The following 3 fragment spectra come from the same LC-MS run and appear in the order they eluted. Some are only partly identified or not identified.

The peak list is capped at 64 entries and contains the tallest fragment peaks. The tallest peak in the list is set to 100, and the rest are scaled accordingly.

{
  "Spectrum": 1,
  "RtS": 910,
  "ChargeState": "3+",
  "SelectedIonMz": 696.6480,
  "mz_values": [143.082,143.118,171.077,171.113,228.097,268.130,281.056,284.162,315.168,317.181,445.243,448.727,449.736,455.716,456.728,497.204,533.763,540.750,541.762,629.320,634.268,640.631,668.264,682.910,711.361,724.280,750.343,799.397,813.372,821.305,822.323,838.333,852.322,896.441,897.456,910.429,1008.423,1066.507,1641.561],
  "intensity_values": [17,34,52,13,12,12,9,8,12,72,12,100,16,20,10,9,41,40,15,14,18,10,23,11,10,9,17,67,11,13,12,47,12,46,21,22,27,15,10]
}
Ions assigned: no ion series assigned
Proposed sequence: no reliable match

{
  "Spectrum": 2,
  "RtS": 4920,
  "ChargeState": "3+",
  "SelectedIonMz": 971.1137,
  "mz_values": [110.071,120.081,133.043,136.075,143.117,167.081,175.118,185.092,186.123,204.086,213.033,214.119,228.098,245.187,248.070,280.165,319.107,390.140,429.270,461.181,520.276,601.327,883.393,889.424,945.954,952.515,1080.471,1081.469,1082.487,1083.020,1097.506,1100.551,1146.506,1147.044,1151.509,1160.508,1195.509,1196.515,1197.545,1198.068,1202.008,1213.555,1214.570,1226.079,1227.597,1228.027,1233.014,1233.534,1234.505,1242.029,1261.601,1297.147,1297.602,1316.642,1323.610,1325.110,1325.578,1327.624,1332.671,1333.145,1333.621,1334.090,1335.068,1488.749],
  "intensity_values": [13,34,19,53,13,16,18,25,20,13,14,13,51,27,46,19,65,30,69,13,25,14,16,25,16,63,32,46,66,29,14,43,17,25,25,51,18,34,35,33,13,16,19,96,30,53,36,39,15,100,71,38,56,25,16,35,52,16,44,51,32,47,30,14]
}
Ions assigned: no ion series assigned
Proposed sequence: unassigned

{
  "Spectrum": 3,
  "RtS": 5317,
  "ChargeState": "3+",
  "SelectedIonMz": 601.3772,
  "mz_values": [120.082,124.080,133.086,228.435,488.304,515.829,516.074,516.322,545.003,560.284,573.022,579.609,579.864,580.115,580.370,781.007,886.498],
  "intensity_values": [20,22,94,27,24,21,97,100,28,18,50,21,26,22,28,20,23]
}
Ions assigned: no ion series assigned
Proposed sequence: none found

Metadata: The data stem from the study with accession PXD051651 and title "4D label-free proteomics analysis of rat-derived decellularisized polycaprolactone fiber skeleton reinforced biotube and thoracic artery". Species: Rattus norvegicus. The sample: material: decellularized polycaprolactone fiber reinforced biotube. Proteolysis was carried out with trypsin. Fragmentation: HCD; instrument: Orbitrap Fusion.